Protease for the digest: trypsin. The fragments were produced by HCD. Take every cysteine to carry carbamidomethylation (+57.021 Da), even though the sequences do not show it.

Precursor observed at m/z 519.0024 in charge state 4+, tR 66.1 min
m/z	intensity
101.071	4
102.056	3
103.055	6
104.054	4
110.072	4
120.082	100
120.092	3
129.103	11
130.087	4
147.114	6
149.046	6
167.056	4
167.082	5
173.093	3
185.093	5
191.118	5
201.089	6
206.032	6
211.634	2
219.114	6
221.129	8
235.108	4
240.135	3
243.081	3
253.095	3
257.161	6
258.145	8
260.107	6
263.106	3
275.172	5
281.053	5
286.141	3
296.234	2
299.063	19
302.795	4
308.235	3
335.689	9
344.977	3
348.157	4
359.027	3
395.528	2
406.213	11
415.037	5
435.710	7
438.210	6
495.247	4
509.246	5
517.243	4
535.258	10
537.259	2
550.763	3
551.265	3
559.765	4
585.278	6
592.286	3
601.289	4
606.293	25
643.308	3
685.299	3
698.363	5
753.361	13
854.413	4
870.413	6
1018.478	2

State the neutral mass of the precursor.
Neutral mass: 2071.980 Da; formula: (m/z − 1.00728) × 4.

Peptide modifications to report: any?
No, none.

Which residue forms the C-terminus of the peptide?
Lysine, i.e. K.

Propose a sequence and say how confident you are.
GKHDFIGDFTTTFAEMQK
Conf.: almost certain
Also possible: nothing close

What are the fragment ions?
y_1 147.114
y_2 275.172
y_3 406.213
y_4 535.258
y_5 606.293
y_6 753.361
y_7 854.413
b_4 438.210
b_5 585.278
b_6 698.363
b_8 870.413
b_8 2+ 435.710
b_9 2+ 509.246
b_10 2+ 559.765
y_1-H2O 129.103
y_1-NH3 130.087
y_2-H2O 257.161
y_2-NH3 258.145
y_4-H2O 517.243
b_10-H2O 2+ 550.763
b_11-H2O 2+ 601.289
internal AE-CO 173.093
internal FA-CO 191.118
internal AE 201.089
internal FA 219.114
internal DF-CO 235.108
internal HD 253.095
internal MQ 260.107
internal DF 263.106
internal IGD 286.141
internal FAE 348.157
immonium Q 101.071
immonium E 102.056
immonium M 104.054
immonium H 110.072
immonium F 120.082
b_10-H2O 2+ iso1 551.265

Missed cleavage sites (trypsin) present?
The sequence shows 1: after K2.

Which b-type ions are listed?
b4, b5, b6, b8, b9 and b10.

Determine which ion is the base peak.
The annotation at m/z 120.082 is immonium F, which stands for the immonium ion of phenylalanine.

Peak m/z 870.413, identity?
What appears at m/z 870.413 is b_8, namely the first 8 residues (GKHDFIGD), charge 1+.